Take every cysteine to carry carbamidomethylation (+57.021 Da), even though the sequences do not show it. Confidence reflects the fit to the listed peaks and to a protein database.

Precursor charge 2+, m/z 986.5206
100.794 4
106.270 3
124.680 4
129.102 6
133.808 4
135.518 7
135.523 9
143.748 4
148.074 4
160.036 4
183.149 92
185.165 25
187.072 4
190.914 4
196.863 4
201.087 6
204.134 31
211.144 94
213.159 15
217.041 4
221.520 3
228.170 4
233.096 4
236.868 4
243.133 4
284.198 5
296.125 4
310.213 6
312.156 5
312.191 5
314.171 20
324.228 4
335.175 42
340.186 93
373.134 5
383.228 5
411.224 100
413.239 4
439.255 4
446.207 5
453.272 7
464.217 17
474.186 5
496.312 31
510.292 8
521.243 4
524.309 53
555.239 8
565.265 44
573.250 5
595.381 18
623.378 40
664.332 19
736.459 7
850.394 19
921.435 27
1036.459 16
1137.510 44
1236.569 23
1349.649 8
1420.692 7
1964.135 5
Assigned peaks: 411.224 is int(PLEA), 340.186 is int(PLE), 524.309 is int(PLEAL), 565.265 is y5, 1137.510 is y11, 335.175 is y3, 623.378 is b6, 204.134 is y2, 921.435 is y9, 185.165 is a2, 1236.569 is y12, 314.171 is int(LEA), 850.394 is y8, 664.332 is y6, 595.381 is a6, 464.217 is y4, 1036.459 is y10, 213.159 is b2, 1349.649 is y13, 453.272 is int(LPLE), 736.459 is b7, 1420.692 is y14, 129.102 is y1-H2O, 310.213 is b3, 373.134 is int(DAGE), 446.207 is y4-H2O, 284.198 is int(ALV), 324.228 is int(LPL), 413.239 is int(EALV)
Top candidate: VLPLEALVTDAGEVTEMGK
Est. probability: 0.99
Chemical formula: C86H146N20O30S | Precursor error: +1.6 ppm | Intensity explained: 66% | Species: Mus musculus | Residues whose order the peaks leave open: V1-L2, L4-E5, G12-E13, G18-K19

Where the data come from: The sample was taken from Mus musculus. Recorded for this sample: fraction: SAX fraction pH 3. The protease here was trypsin. MS2 fragmentation method: HCD.